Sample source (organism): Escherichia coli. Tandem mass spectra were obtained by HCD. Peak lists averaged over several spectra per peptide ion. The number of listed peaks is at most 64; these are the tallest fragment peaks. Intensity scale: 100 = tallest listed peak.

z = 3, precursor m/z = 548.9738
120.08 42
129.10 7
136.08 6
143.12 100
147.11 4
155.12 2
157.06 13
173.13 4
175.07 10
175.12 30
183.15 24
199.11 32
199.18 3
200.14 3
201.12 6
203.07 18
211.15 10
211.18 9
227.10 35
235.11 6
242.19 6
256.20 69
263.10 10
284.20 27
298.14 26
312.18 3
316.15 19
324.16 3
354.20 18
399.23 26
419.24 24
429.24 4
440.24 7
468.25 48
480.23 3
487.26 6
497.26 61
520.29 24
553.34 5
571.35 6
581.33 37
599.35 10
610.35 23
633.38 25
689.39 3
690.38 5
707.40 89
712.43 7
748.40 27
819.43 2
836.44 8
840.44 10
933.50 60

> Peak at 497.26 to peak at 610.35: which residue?
The spacing comes out at 113.09. That corresponds to leucine or isoleucine (L/I), residue mass 113.08.

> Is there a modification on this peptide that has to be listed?
Yes, the following: carbamidomethylation on the N-terminus.

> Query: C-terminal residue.
R (arginine).

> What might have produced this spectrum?
* [+57.0215]-LIDSIIPEPLGGAHR (confidence 99%)

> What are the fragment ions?
175.12 y1, 312.18 y2, 440.24 y4, 497.26 y5, 610.35 y6, 707.40 y7, 354.20 y7++, 836.44 y8, 933.50 y9, 284.20 b2, 399.23 b3, 599.35 b5, 712.43 b6, 480.23 y5-NH3, 690.38 y7-NH3, 468.25 b4-H2O, 581.33 b5-H2O, 143.12 a1, 256.20 a2, 571.35 a5, 173.13 int(SI-CO), 175.07 int(DS-CO), 183.15 int(IP-CO), 199.11 int(PE-CO), 201.12 int(SI), 203.07 int(DS), 211.15 int(IP), 227.10 int(PE), 298.14 int(IDS-H2O), 316.15 int(IDS), 324.16 int(PEP), 429.24 int(IDSI)

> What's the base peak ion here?
The annotation at m/z 143.12 is a1, which stands for the first residue (L), charge 1+, minus CO.

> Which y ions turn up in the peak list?
y1, y2, y4, y5, y6, y7, y8 and y9.

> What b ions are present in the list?
b2, b3, b5 and b6.

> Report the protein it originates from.
Acetyl-coenzyme A carboxylase carboxyl transferase subunit alpha (accA, P0ABD5), residues 263 to 277.